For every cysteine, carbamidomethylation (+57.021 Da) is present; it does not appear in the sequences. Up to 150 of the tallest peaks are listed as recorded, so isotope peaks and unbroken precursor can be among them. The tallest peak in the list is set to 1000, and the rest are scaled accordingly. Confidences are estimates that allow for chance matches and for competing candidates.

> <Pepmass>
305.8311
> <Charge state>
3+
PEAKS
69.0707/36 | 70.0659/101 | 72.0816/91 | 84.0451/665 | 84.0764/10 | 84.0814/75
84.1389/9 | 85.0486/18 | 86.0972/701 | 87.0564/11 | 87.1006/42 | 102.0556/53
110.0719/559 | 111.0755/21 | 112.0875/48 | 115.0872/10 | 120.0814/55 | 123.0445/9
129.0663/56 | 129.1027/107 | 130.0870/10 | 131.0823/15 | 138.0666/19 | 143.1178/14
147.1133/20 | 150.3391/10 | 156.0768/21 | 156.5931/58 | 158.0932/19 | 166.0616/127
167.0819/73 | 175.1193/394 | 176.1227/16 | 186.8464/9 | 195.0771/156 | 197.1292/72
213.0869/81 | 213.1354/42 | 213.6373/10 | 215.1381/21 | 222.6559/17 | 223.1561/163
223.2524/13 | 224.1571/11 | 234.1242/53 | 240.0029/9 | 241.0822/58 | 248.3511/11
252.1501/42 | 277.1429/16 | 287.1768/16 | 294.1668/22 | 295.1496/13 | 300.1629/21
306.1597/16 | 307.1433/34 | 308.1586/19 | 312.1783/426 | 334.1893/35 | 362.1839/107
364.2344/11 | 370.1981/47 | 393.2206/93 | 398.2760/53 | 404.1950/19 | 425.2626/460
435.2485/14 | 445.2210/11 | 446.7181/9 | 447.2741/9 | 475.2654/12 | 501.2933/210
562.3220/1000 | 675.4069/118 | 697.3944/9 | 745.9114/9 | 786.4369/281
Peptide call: (pyro)-QEIHIHR (high)
Formula: C40H62N14O11; Calculated mass: 914.4722 Da; Source protein: CUE domain-containing protein (SMACR_05896, A0A8S8ZTY3); Residues: 338-344; Taxon: Sordaria macrospora; Precursor neutral mass: 914.471 Da
Ion assignments:
| m/z | ion |
|---|---|
| 84.0451 | a1 |
| 86.0972 | imm. L/I |
| 87.1006 | imm. L/I isotope |
| 102.0556 | imm. E |
| 110.0719 | imm. H |
| 111.0755 | imm. H isotope |
| 112.0875 | imm. R-NH3 |
| 156.5931 | y2++ |
| 158.0932 | y1-NH3 |
| 175.1193 | y1 |
| 176.1227 | y1 isotope |
| 213.0869 | a2 |
| 213.1354 | y3++ |
| 213.6373 | y3++ isotope |
| 241.0822 | b2 |
| 294.1668 | y2-H2O |
| 295.1496 | y2-NH3 |
| 312.1783 | y2 |
| 362.1839 | b6-H2O++ |
| 364.2344 | int IHI |
| 425.2626 | y3 |
| 501.2933 | int IHIH |
| 562.3220 | y4 |
| 675.4069 | y5 |
| 786.4369 | y6-H2O |

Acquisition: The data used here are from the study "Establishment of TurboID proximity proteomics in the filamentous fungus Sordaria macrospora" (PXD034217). Organism: Sordaria macrospora. The study establishes TurboID-based proximity labeling (BioID) in the filamentous fungus Sordaria macrospora, using the STRIPAK complex interactor SCI1 as bait. Four biological replicates of a deletion strain complemented with SCI1-TurboID and four of a control strain expressing free TurboID were biotin-boosted, and biotinylated proteins were affinity-enriched and quantified label-free. Experimental condition: material: mycelium; medium: Sordaria Westergaard's medium with 50 nM biotin and 40 mg/L arginine; time: 4 days growth; treatment: biotin boost 10 µM, 30 min; extract: biotin affinity purification (Strep-Tactin). The enzyme used for digestion was trypsin. The peptides were measured on Q Exactive HF. Peaks come from MaxQuant's processed lists, in which most multiply charged fragments are given as 1+.